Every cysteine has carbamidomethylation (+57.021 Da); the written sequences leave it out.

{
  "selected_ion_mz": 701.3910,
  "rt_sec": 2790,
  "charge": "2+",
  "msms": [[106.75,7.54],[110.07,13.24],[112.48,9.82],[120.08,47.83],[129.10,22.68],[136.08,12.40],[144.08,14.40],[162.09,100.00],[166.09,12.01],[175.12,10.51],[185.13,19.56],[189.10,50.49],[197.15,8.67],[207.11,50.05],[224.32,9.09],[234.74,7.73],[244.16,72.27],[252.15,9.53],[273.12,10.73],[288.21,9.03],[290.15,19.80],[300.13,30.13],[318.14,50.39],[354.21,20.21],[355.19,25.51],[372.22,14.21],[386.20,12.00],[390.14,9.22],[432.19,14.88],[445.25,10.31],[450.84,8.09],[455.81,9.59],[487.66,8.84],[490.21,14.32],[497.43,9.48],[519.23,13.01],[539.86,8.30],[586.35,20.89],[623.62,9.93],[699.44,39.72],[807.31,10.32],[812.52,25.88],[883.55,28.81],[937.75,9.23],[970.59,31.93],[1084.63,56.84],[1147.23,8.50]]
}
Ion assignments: y2 = 244.16; y3 = 372.22; y5 = 586.35; y6 = 699.44; y7 = 812.52; y8 = 883.55; y9 = 970.59; y10 = 1084.63; b2 = 318.14; b3 = 432.19; b4 = 519.23; y1-H2O = 129.10; y3-H2O = 354.21; y3-NH3 = 355.19; b2-H2O = 300.13; a1 = 162.09; a2 = 290.15; int(AI) = 185.13; int(NSA) = 273.12; int(NSAI) = 386.20; immonium F = 120.08
Peptide call: (ac)-FQNSAILTIQPK
Match probability: 0.99
Other possibilities: none
Modifications: acetylation on the N-terminus
Elemental formula: C64H104N16O19
Precursor error: +0.8 ppm
Matched intensity: 67%
Backbone bonds with an ion: 8 of 11
Protein: Complement C5 (C5, P01031)
Organism: Homo sapiens
Residues whose order the peaks leave open: F1-Q2, T8-I9, P11-K12

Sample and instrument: The sample derives from Homo sapiens. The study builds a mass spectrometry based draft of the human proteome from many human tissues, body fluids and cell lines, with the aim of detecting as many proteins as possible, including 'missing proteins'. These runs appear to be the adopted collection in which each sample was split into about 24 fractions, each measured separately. Digestion was done with trypsin. The fragments were produced by HCD.